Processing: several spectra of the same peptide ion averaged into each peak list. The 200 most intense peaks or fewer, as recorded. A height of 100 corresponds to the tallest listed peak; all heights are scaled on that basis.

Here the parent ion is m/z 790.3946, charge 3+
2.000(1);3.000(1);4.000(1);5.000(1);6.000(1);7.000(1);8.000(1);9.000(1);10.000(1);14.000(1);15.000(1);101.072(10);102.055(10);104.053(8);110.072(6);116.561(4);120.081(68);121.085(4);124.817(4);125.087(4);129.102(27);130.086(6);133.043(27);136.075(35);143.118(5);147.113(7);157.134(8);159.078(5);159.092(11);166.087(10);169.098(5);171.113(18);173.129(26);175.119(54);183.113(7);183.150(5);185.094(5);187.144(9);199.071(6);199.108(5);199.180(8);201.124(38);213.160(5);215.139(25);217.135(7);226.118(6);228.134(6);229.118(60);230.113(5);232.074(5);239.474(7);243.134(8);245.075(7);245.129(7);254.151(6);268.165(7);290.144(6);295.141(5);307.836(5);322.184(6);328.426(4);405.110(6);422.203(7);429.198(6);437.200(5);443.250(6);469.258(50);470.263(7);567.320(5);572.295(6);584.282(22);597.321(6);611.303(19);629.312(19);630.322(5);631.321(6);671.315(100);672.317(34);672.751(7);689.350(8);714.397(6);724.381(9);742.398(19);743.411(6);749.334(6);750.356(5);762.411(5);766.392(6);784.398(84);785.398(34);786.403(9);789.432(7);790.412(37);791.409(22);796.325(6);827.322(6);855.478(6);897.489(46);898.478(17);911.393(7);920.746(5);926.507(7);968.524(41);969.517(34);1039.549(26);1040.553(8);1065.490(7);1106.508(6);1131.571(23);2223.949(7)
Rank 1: VEITEGILADEC[Carbamidomethyl]AALLSDFFR
Reliability: confident, 99%
Modifications: carbamidomethylation on C12
Elemental formula: C105H165N25O35S
Explained intensity: 68%
Bond coverage: 16 of 20
Species: Escherichia coli
Order taken from the database: V1-E2, I3-T4, D10-C12
Peak assignments: 102.055 [Imm-E], 120.081 [Imm-F], 121.085 [Imm-F isotope], 133.043 [Imm-C(cam)], 143.118 [internal-GI-CO], 171.113 [internal-GI], 175.119 [y1], 187.144 [internal-IT-CO], 201.124 [a2], 215.139 [internal-IT], 229.118 [b2], 232.074 [internal-C[Carbamidomethyl]A], 243.134 [internal-EI], 245.075 [internal-DE], 295.141 [internal-FF], 322.184 [y2], 405.110 [internal-DEC[Carbamidomethyl]], 429.198 [internal-LADE], 443.250 [b4], 469.258 [y3], 470.263 [y3 isotope], 572.295 [b5], 584.282 [y4], 611.303 [b6-H2O], 629.312 [b6], 630.322 [b6 isotope], 671.315 [y5], 672.317 [y5 isotope], 714.397 [a7], 724.381 [b7-H2O], 742.398 [b7], 743.411 [b7 isotope], 749.334 [y13-NH3++], 766.392 [y6-H2O], 784.398 [y6], 785.398 [y6 isotope], 786.403 [y6 2nd isotope], 855.478 [b8], 897.489 [y7], 898.478 [y7 isotope], 926.507 [b9], 968.524 [y8], 969.517 [y8 isotope], 1039.549 [y9], 1040.553 [y9 isotope]

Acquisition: The sample is from Escherichia coli. Note that fragmentation was by HCD.